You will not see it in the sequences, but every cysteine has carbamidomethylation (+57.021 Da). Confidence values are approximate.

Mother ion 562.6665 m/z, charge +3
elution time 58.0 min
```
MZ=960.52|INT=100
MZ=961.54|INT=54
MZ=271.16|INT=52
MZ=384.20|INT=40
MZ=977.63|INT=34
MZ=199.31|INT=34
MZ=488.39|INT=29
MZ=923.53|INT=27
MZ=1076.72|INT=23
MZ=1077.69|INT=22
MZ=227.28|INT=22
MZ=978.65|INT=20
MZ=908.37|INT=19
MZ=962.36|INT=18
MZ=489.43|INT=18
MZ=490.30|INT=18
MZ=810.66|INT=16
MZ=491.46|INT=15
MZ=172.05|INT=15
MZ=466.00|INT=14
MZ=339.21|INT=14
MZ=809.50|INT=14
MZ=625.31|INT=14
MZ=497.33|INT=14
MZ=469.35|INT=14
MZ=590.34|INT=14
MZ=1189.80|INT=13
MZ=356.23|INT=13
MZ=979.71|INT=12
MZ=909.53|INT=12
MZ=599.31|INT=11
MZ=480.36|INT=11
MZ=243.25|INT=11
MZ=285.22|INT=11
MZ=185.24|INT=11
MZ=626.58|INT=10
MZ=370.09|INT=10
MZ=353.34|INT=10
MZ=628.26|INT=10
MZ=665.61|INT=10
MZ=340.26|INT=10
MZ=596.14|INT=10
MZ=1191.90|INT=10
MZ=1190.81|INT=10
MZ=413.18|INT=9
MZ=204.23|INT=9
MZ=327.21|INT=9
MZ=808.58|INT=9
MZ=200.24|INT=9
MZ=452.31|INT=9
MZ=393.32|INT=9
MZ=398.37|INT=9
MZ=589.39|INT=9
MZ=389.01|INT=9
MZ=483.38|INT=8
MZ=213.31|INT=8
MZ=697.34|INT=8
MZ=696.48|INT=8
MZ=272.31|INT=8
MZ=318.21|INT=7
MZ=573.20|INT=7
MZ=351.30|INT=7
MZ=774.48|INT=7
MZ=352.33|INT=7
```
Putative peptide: RIKPIVWPSLPDHK
Certainty: 0.80
Precursor neutral mass: 1684.978 Da
Identified fragments:
| m/z | ion |
|---|---|
| 398.37 | b3 |
| 590.34 | b5-H2O |
| 596.14 | b10++ or y10++ |
| 696.48 | y6 |

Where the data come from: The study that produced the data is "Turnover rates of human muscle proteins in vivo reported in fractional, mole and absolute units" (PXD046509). Source organism: Homo sapiens. Enzymatic digestion was performed using trypsin. MS instrument: Q Exactive HF | fragmentation: HCD. Expect fragment mass errors of up to 0.5 m/z.